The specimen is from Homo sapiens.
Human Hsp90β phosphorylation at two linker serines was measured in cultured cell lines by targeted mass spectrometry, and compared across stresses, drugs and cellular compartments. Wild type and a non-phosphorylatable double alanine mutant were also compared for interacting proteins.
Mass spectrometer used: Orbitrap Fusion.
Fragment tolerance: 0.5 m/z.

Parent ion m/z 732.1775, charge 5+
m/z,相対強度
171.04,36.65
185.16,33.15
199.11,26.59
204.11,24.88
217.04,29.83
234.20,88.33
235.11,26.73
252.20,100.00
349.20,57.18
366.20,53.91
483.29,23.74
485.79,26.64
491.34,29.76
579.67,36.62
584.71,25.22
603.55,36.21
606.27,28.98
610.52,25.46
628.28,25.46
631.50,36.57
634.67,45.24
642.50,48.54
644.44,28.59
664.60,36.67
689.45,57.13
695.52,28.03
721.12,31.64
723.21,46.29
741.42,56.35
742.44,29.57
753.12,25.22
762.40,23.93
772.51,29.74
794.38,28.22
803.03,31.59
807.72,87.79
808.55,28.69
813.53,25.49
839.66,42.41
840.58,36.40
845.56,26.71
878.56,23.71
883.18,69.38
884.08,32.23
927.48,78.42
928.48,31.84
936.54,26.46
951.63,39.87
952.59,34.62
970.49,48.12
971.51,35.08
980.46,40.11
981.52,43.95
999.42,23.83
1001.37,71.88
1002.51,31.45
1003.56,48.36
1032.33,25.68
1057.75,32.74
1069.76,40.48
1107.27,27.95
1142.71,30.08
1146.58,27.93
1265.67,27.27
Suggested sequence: TDPK[Label:13C(6)15N(2)]DPANYILHAVLVHSGDNHGGHYVVYLNPK[Label:13C(6)15N(2)] (very strong)
PTMs: a heavy SILAC label on K4 and a heavy SILAC label on K33; Elemental formula: C153[13C]12H246N42[15N]4O48; Calculated mass: 3655.8507 Da; Explained intensity: 41%; Bonds covered: 15 of 32; Protein match: Ubiquitin carboxyl-terminal hydrolase 7 (USP7, Q93009); Residues: 440-472; Taxon: Homo sapiens; Stretches of unproven order: T1-D2, P3-P6, A7-I10, S18-H25, Y26-V27, Y29-L30, P32-K33
Peak assignments: 199.11 b2-H2O, 217.04 b2, 234.20 y2-H2O, 252.20 y2, 366.20 y3, 634.67 y17^3, 642.50 y5, 741.42 y6, 742.44 y6+i, 762.40 y21^3, 772.51 b14^2, 807.72 y22^3, 845.56 y23^3, 878.56 b16^2, 883.18 y16^2, 951.63 y17^2, 999.42 y27^3, 1001.37 y18^2, 1003.56 y8, 1057.75 y19^2, 1107.27 y20^2, 1142.71 y21^2